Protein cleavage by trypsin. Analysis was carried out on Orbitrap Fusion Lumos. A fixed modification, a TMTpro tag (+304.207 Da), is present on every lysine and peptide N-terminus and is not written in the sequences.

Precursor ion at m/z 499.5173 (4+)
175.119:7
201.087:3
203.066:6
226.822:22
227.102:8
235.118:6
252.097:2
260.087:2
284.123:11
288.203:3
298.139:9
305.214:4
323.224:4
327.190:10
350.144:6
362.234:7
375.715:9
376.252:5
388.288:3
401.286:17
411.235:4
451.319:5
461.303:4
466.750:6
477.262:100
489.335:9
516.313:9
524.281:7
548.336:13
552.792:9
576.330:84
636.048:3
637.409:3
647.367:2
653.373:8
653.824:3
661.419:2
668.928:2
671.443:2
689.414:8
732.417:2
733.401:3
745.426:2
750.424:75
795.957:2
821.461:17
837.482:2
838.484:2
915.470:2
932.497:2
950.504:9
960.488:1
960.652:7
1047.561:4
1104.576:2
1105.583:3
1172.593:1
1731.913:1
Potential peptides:
  GDVISDGPEAPHDILR, probability 0.99
PTMs: only the fixed ones; Chemical formula: C80[13C]7H140N22[15N]2O29; Theoretical neutral mass: 1994.0394 Da; Bonds covered: 14 of 15; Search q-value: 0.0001
Fragment assignments: 175.119: y1 | 288.203: y2 | 401.286: y3 | 516.313: y4 | 653.373: y5 | 327.190: y5^2 | 750.424: y6 | 375.715: y6^2 | 821.461: y7 | 411.235: y7^2 | 950.504: y8 | 1047.561: y9 | 524.281: y9^2 | 1104.576: y10 | 552.792: y10^2 | 653.824: y12^2 | 362.234: b1 | 477.262: b2 | 576.330: b3 | 689.414: b4 | 732.417: y6-H2O | 733.401: y6-NH3 | 932.497: y8-H2O | 466.750: y8-H2O^2 | 548.336: a3 | 661.419: a4 | 201.087: int EA | 203.066: int SD | 227.102: int PE | 235.118: int PH | 260.087: int SDG | 284.123: int GPE | 298.139: int PEA | 350.144: int PHD | 305.214: whole tag | 1105.583: y10 iso1